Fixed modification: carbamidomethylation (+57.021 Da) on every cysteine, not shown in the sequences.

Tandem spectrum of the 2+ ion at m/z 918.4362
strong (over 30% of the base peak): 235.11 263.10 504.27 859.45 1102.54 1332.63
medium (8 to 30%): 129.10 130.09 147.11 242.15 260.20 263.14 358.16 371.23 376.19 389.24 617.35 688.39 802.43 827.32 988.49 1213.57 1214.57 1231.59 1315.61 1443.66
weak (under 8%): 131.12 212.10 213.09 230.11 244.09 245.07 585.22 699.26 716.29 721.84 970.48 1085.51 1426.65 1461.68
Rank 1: DFLQTENEGNAIDELK (0.99)
PTMs: none
Formula: C78H122N20O31
Calculated monoisotopic mass: 1834.8585 Da
Intensity explained: 83%
Bond coverage: 13 of 15
From protein: Uncharacterized protein (JEQ12_011130, A0A6P3EQJ2)
Residues: 49-64
Taxon: Ovis aries
Observed mass: 1834.858 Da
Order not fixed by the main ion series: D1-F2, Q4-T5
Identified fragments:
129.10,y1-H2O
130.09,y1-NH3
147.11,y1
212.10,internal-QT-H2O
230.11,internal-QT
235.11,a2
242.15,internal-LQ
244.09,internal-EN
245.07,internal-DE
260.20,y2
263.10,b2
371.23,y3-H2O
376.19,b3
389.24,y3
504.27,y4
617.35,y5
688.39,y6
721.84,y13-H2O++
802.43,y7
859.45,y8
970.48,y9-H2O
988.49,y9
1085.51,y10-NH3
1102.54,y10
1213.57,y11-H2O
1214.57,y11-H2O isotope
1231.59,y11
1315.61,y12-NH3
1443.66,y13-NH3

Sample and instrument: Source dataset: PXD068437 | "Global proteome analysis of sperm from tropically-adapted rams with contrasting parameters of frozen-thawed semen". The sample was taken from Ovis aries. The sample: strain: hair sheep. Proteolytic enzyme: trypsin. The instrument in this experiment was Q Exactive Plus.